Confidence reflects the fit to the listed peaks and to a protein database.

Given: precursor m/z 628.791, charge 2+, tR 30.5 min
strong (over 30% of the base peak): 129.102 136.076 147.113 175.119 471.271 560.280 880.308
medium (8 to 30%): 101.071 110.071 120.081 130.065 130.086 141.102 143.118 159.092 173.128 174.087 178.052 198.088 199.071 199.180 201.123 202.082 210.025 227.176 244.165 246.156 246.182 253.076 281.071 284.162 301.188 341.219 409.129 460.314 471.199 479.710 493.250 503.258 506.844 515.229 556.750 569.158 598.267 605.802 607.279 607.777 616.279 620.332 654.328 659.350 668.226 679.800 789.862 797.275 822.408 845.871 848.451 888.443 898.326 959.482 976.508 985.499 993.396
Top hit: C(+39.99)HQC(+57.02)VETIVK
How sure: 75%
Other contenders: none
Peak identities:
129.10,y1-H2O
147.11,y1
880.31,b7-H2O
281.07,b2
246.18,y2
130.09,y1-NH3
253.08,a2
409.13,b3
797.28,b6
110.07,H immonium
848.45,y7
898.33,b7
993.40,b8-H2O
976.51,y8
569.16,b4
101.07,Q immonium
668.23,b5
959.48,y8-NH3
460.31,y4

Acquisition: The sample under study is from Mus musculus. Conditions of this sample: material: keratinocytes; genotype: Cre-inducible TurboID-MAP3K1 transgenic. Protease used: trypsin. Acquired on Orbitrap Eclipse with HCD.